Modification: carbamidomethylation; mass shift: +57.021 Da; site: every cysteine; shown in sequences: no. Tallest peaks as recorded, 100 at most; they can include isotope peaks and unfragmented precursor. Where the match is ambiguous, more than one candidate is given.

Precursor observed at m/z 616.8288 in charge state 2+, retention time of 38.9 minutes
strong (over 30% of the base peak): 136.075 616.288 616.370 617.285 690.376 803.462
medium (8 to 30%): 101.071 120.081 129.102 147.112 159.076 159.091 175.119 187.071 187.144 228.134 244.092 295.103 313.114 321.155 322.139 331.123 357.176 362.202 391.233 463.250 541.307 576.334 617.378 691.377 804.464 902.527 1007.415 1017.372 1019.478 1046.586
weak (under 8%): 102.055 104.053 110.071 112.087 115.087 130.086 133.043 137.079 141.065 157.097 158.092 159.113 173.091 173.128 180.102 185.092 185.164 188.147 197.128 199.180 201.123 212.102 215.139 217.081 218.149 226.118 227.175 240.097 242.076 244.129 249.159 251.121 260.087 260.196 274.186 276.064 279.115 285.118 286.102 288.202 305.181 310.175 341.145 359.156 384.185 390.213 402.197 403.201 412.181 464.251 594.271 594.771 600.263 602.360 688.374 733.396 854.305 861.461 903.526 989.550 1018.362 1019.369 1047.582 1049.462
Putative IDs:
1) ADGSVLNLTGSAK 99%
PTMs: none; Molecular formula: C51H89N15O20; Error: +1.8 ppm; Intensity explained: 35%; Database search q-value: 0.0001; Precursor neutral mass: 1231.643 Da; Residues the ladder does not order: A1-D2
What each peak is: 147.112 y1, 218.149 y2, 305.181 y3, 362.202 y4, 463.250 y5, 576.334 y6, 690.376 y7, 803.462 y8, 902.527 y9, 1046.586 y11, 187.071 b2, 244.092 b3, 331.123 b4, 129.102 y1-H2O, 130.086 y1-NH3, 201.123 y2-NH3, 313.114 b4-H2O, 412.181 b5-H2O, 159.076 a2, 226.118 internal GSV-H2O, 242.076 internal DGS-H2O, 244.129 internal GSV, 260.087 internal DGS, 359.156 internal DGSV, 464.251 y5 isotope, 691.377 y7 isotope, 804.464 y8 isotope, 903.526 y9 isotope, 1047.582 y11 isotope

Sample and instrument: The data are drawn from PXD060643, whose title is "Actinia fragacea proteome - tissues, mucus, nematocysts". The sample analysed here came from Actinia fragacea. Sample conditions: material: nematocysts; extract: SDT buffer protein extract, trypsin digest. Digestion was done with trypsin. The data come from Q Exactive HF.